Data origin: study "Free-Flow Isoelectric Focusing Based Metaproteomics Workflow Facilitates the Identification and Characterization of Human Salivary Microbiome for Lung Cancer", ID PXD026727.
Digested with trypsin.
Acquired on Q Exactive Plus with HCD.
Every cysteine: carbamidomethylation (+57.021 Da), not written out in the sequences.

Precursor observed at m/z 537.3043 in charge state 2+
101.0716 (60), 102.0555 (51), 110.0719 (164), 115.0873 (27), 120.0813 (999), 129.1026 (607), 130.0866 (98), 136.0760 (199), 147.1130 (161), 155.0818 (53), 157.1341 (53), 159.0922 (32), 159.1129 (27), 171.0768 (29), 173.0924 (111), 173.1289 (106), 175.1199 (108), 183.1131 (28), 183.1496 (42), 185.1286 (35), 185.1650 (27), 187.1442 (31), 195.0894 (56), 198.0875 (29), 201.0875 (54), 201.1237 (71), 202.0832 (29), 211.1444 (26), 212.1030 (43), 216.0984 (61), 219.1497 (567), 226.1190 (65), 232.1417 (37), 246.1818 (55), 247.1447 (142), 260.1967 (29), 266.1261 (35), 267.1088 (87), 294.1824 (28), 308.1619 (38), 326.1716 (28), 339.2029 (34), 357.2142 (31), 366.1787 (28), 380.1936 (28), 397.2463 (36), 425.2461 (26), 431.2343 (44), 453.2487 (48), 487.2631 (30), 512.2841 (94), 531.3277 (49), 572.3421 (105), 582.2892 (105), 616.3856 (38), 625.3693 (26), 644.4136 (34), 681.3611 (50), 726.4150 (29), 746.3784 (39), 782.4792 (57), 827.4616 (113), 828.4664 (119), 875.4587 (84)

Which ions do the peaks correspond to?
{"imm. F": 120.0813, "y1-H2O": 129.1026, "a2": 219.1497, "imm. H": 110.0719, "y1": 147.1130, "b2": 247.1447, "y7 iso1": 828.4664, "y7": 827.4616, "int VT-CO": 173.1289, "y1-NH3": 130.0866, "y4": 512.2841, "int HE": 267.1088, "int VT": 201.1237, "y2": 246.1818, "imm. E": 102.0555, "int TTIH": 453.2487, "b4-H2O": 431.2343, "y3-H2O": 357.2142, "y6": 726.4150, "int IHE": 380.1936, "int VT-H2O": 183.1131, "int HEV": 366.1787, "y5": 625.3693}

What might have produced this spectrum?
FVTTIHEVK
Probability correct: 0.99

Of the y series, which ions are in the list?
y1, y2, y4, y5, y6 and y7.

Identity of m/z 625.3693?
m/z 625.3693: y5, the last 5 residues (IHEVK), charge 1+.